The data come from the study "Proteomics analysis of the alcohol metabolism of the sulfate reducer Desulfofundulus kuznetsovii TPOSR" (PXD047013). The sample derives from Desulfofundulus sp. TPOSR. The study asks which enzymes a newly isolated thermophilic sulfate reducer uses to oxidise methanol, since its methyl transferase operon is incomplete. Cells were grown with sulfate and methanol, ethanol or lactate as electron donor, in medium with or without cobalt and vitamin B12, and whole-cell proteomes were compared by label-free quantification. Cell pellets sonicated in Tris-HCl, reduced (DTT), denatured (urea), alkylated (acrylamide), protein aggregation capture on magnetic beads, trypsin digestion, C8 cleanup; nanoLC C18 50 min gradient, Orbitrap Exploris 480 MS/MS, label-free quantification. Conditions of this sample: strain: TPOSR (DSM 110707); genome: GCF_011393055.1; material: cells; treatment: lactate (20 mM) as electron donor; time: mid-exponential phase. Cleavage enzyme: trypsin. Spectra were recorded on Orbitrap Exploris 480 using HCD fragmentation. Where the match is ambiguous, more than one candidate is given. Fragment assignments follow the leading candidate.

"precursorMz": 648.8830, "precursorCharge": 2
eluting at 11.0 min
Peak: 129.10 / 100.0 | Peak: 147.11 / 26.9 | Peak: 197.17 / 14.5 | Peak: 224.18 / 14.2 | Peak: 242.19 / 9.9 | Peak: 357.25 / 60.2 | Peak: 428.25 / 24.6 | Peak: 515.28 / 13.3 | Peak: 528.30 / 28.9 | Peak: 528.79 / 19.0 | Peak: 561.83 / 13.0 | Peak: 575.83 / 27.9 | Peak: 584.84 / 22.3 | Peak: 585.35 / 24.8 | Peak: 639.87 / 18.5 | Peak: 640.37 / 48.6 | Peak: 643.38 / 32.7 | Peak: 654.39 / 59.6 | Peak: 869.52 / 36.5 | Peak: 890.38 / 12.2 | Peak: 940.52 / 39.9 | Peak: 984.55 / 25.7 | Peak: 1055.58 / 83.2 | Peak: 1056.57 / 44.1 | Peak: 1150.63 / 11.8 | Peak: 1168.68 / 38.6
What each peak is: 147.11 [y(1) +K]; 357.25 [y(3) +PL]; 654.39 [y(6) +PAE]; 869.52 [y(8) +SK]; 984.55 [y(9) +D]; 1055.58 [y(10) +A]; 528.30 [y(10)++]; 1168.68 [y(11) +L]; 584.84 [y(11)++]; 242.19 [b(2) +KL]; 428.25 [b(4) +AD]; 515.28 [b(5) +S]; 643.38 [b(6) +K]; 940.52 [b(9) +PAE]; 575.83 [b(11)++ +PL]; 129.10 [y(1)-H2O]; 224.18 [b(2)-H2O]; 639.87 [parent-H2O++]; 640.37 [parent-NH3++]
Leading candidate: KLADSKPAEPLK 0.99
Elemental formula: C58H101N15O18
Precursor mass error: +5.0 ppm
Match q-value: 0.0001
Protein match: Serine acetyltransferase (SAMN02745219_01609, A0A1M6G3C2)
Observed mass: 1295.751 Da